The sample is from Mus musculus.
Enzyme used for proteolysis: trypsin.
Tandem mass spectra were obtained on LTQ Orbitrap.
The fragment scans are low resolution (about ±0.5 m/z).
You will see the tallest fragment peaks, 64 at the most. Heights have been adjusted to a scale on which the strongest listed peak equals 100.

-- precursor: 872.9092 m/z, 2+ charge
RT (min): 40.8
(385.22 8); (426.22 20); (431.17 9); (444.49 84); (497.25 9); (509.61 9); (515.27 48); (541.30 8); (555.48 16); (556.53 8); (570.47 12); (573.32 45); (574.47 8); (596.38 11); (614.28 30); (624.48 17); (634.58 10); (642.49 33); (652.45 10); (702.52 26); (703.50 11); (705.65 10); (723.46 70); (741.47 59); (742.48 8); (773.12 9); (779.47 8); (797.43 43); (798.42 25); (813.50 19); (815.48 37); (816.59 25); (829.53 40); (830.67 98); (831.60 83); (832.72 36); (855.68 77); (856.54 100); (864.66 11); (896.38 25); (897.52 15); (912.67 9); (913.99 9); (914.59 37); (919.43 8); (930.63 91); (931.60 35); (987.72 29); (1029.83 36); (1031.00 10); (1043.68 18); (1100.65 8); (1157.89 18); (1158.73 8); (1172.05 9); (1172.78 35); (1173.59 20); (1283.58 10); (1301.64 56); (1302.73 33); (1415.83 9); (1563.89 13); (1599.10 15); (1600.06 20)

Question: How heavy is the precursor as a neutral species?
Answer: 1743.804 Da, found by subtracting 1.00728 from the m/z and multiplying the difference by 2.

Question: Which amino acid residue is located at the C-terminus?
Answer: It is lysine (K).

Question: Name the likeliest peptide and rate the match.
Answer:
#1 EAEEEQVVEEEPTVK (0.99)

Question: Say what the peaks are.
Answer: 444.49 (y4); 555.48 (y5-H2O); 570.47 (b5-H2O or y10-H2O++); 573.32 (y5); 574.47 (y5 13C); 702.52 (y6); 703.50 (y6 13C); 773.12 (y13++); 815.48 (b7); 816.59 (b7 13C); 831.60 (y7); 832.72 (y7 13C); 912.67 (y8-H2O); 914.59 (b8); 930.63 (y8); 931.60 (y8 13C); 1029.83 (y9); 1031.00 (y9 13C); 1043.68 (b9); 1157.89 (y10); 1158.73 (y10 13C); 1172.78 (b10); 1173.59 (b10 13C); 1301.64 (b11); 1302.73 (b11 13C); 1415.83 (y12)

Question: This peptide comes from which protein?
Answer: Nucleolar protein 58 (Nop58, Q6DFW4), residues 478 to 492.

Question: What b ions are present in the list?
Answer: b7, b8, b9, b10 and b11.